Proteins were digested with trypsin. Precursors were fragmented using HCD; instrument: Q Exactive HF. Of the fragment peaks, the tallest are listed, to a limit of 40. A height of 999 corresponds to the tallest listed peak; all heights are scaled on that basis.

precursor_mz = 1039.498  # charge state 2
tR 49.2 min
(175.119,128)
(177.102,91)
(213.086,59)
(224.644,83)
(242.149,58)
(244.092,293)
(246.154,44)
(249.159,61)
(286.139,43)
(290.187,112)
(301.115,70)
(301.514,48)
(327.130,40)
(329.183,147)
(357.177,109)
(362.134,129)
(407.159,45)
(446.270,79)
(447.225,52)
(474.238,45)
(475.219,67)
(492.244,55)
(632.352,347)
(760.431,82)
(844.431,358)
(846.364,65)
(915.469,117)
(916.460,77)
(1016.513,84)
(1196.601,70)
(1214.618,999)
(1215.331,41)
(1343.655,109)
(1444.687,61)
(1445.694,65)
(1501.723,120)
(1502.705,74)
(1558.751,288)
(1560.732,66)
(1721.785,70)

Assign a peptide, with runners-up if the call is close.
AGDLYGGTEPTTAPDWSLAR
Certainty: 0.99

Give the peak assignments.
175.119 is y1 | 246.154 is y2 | 446.270 is y4 | 632.352 is y5 | 844.431 is y7 | 915.469 is y8 | 1016.513 is y9 | 1214.618 is y11 | 1343.655 is y12 | 1444.687 is y13 | 1501.723 is y14 | 1558.751 is y15 | 1721.785 is y16 | 244.092 is b3 | 357.177 is b4 | 1196.601 is y11-H2O | 846.364 is b9-H2O | 329.183 is a4 | 213.086 is int(PD) | 286.139 is int(GDL) | 1445.694 is y13 M+1

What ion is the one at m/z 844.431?
The annotation at m/z 844.431 is y7, which stands for the last 7 residues (PDWSLAR), charge 1+.

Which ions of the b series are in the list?
b3 and b4.

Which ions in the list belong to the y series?
y1, y2, y4, y5, y7, y8, y9, y11, y12, y13, y14, y15 and y16.